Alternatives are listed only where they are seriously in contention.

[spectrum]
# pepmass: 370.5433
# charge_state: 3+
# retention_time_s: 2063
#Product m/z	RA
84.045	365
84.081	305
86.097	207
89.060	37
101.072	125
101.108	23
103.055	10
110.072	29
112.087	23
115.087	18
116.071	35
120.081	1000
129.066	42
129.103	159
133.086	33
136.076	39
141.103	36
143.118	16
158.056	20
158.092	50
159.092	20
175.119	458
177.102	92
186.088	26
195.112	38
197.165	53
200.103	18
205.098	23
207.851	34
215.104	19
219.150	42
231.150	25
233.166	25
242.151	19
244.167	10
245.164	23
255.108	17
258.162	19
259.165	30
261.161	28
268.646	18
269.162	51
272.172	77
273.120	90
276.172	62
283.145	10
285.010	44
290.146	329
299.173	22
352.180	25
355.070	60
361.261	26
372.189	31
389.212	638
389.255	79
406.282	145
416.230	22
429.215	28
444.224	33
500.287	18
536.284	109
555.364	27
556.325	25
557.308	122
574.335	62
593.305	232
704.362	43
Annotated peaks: 175.12 y1, 290.15 y2, 389.21 y3, 195.11 y3^2+, 536.28 y4, 268.65 y4^2+, 593.31 y5, 276.17 b2, 389.26 b3, 574.34 b5, 158.09 y1-NH3, 273.12 y2-NH3, 372.19 y3-NH3, 352.18 y6-H2O^2+, 258.16 b2-H2O, 500.29 b4-NH3, 556.33 b5-H2O, 557.31 b5-NH3, 101.11 a1, 361.26 a3, 177.10 int GF-CO, 186.09 int QG, 205.10 int GF, 215.10 int VD, 233.17 int FL-CO, 242.15 int LQ, 261.16 int FL, 299.17 int LQG, 84.05 imm. Q-NH3, 84.08 imm. K-NH3, 86.10 imm. L/I, 101.07 imm. Q, 112.09 imm. R-NH3, 120.08 imm. F
Ranked matches: {"KFLQGFVDR": "confident, 99%"}
Modified residues: none | Chemical formula: C52H80N14O13 | Monoisotopic mass: 1108.6029 Da | Order not fixed by the main ion series: K1-F2

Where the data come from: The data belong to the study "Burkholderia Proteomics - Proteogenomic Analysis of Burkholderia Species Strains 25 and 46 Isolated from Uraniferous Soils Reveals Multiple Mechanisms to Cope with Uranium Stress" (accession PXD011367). Sample origin: Burkholderia sp. H5.7(2011). Experimental condition: strain: SRS-46; genome: SAMN08567954; material: cells; treatment: uranyl nitrate; dose: 1000 µM uranium; time: 1 day; medium: 4 M medium with 0.04% yeast extract. The sample was digested using trypsin. For these measurements the instrument was Q Exactive.